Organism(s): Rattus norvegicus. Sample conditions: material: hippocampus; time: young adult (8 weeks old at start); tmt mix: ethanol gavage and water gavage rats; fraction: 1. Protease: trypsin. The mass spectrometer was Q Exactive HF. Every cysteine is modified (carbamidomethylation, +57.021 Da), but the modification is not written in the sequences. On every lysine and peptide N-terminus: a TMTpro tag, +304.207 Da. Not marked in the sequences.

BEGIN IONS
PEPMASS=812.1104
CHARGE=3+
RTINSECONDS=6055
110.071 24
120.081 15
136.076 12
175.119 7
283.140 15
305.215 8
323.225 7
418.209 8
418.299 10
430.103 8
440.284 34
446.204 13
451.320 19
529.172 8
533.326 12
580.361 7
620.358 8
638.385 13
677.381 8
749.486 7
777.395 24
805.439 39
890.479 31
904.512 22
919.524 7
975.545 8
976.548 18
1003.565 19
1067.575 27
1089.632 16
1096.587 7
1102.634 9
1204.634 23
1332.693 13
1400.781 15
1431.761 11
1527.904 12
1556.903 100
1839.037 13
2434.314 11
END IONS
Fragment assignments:
* 175.119 = y1
* 904.512 = y8
* 1067.575 = y9
* 1204.634 = y10
* 1332.693 = y11
* 1431.761 = y12
* 533.326 = b2
* 777.395 = b4
* 890.479 = b5
* 1003.565 = b6
* 1102.634 = b7
* 620.358 = a3
* 2434.314 = p
* 110.071 = immonium H
* 136.076 = immonium Y
* 305.215 = tag ion
Putative IDs: {"DLDELIVQHYTELTTAIR": "95%"}
Mods: only the fixed ones; Elemental formula: C102[13C]7H177N25[15N]2O35; Monoisotopic mass: 2433.3076 Da; Precursor mass error: +0.7 ppm; Matched intensity: 39%; Backbone bonds with an ion: 9 of 17; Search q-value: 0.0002; Order not shown by the fragments: D1-L2, D3-E4, T11-I17